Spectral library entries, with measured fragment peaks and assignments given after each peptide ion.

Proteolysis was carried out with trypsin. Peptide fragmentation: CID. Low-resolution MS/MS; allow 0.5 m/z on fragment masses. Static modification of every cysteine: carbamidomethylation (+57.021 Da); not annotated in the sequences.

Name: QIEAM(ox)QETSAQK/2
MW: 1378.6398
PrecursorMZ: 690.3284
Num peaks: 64
242.04 4 b2
354.08 5 b3-NH3
413.05 4
425.00 5
433.05 6 y4
434.00 6
516.83 14
534.13 11 y5
556.56 5
560.42 5
561.47 4
566.91 4
568.86 15
569.79 23 y10++
570.42 17
571.92 12
573.08 5
584.69 11
593.07 4
593.77 4
610.34 4
626.04 5
627.09 4
636.20 14
637.16 27
637.80 6
640.80 14
641.78 27
642.42 4
643.34 5
649.05 5
650.12 12
651.21 33
652.10 7
654.92 10
657.26 4
658.72 15
659.61 6
663.33 27 y6
664.42 12 y6 isotope
665.42 6
666.98 13
667.97 13
668.95 5
670.34 10
671.70 34
672.66 34
673.83 35
674.75 51
675.45 24
679.64 8
681.36 100 prec-H2O++
682.26 36
762.60 4
791.20 11 y7
792.04 7 y7 isotope
812.06 4
819.82 4
829.07 6
931.34 5
938.96 7
1009.19 7
1138.19 8
1139.03 8
Certainty: high, 99%